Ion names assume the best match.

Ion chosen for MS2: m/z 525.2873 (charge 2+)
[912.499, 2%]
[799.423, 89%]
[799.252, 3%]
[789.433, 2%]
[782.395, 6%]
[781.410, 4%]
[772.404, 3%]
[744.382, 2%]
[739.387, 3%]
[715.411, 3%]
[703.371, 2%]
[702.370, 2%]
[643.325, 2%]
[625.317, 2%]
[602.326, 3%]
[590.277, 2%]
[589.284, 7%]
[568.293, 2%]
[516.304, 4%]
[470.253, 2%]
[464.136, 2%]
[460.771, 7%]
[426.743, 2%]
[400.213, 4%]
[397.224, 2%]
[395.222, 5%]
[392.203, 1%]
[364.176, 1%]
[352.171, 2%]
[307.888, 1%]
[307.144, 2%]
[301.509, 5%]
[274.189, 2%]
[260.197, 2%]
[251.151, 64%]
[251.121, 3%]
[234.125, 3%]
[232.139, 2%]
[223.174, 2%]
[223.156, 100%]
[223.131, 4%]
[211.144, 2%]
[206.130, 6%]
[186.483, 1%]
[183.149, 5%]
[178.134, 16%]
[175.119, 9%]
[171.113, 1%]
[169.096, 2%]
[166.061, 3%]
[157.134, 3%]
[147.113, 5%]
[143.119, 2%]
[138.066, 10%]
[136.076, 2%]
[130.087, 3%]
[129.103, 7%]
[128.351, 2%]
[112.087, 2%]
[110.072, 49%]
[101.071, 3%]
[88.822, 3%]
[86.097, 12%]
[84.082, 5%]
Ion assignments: imm. L/I = 86.097, imm. H = 110.072, imm. R-NH3 = 112.087, imm. Y = 136.076, int. IG-CO = 143.119, int. IG = 171.113, y1 = 175.119, int. LP-CO = 183.149, int. LP = 211.144, a2 = 223.156, y2 = 232.139, b2 = 251.151, y3-NH3 = 352.171, y7++ = 400.213, y5 = 589.284, y6 = 702.370, y7-NH3 = 782.395, y7 = 799.423, y8 = 912.499
Top hit: HLPIGYHGR
Estimated confidence: very strong
Runners-up: none
PTMs: none
Calculated mass: 1048.5566 Da
Precursor error: +3.2 ppm
Matched intensity: 71%
From protein: fumarylacetoacetase (fahA, A0ABY6I9W1)
Location: 149-157
Organism: Streptomyces peucetius

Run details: In terms of species, the sample is from Streptomyces peucetius subsp. caesius. Proteins were digested with trypsin. Instrument used: Q Exactive HF. Fragmentation used: HCD.